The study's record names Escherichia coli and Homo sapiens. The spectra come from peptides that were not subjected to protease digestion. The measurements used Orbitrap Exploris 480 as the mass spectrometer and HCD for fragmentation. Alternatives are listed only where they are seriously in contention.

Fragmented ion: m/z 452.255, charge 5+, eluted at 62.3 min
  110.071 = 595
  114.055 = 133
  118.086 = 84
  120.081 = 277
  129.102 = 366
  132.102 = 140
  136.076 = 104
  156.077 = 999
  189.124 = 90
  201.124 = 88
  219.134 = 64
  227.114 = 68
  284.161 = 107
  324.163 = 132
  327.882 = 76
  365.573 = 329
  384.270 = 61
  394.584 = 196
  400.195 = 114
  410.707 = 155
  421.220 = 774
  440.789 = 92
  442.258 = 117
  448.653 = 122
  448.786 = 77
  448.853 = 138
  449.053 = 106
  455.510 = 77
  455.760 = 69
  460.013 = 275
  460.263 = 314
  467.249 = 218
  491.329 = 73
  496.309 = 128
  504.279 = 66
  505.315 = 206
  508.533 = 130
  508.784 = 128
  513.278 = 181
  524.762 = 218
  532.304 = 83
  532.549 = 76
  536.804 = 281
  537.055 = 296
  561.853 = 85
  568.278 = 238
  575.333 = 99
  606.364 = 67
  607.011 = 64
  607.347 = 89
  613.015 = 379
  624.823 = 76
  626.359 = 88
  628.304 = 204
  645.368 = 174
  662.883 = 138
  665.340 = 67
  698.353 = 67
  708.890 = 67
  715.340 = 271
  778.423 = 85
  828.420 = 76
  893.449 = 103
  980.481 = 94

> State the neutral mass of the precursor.
Evaluating 5 × (m/z − 1.00728) gives 2256.239 Da.

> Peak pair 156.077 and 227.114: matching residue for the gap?
Spacing 71.037 -> alanine (A), residue mass 71.037.

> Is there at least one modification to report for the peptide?
Yes. Mods: acetylation on the N-terminus.

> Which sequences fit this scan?
[Acetyl]-ALKRIQKELSDLQRDPPAH
Estimated probability: 0.99

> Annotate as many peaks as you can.
110.07 Imm-H; 114.06 b1; 156.08 y1; 201.12 LS internal; 227.11 y2; 324.16 y3; 400.20 QRD internal; 410.71 y7++; 421.22 y4; 440.79 b7++; 442.26 b11+++; 448.65 precursor-H2O^5; 448.85 precursor-NH3^5; 449.05 precursor-NH3^5 M+1; 467.25 y8++; 496.31 b8-H2O++; 505.32 b8++; 513.28 DLQR internal; 524.76 y9++; 561.85 b9++; 568.28 y10++; 613.02 b15+++; 624.82 y11++; 645.37 b16+++; 662.88 b11++

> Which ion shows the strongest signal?
At m/z 156.077: y1, corresponding to the last residue (H), charge 1+.

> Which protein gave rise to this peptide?
Ubiquitin-conjugating enzyme E2 D1 (UBE2D1, P51668, Homo sapiens), residues 2 to 20.

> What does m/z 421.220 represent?
Ion y4 is the peak at m/z 421.220: the last 4 residues (PPAH), charge 1+.

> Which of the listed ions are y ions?
y1, y2, y3, y4, y7, y8, y9, y10 and y11.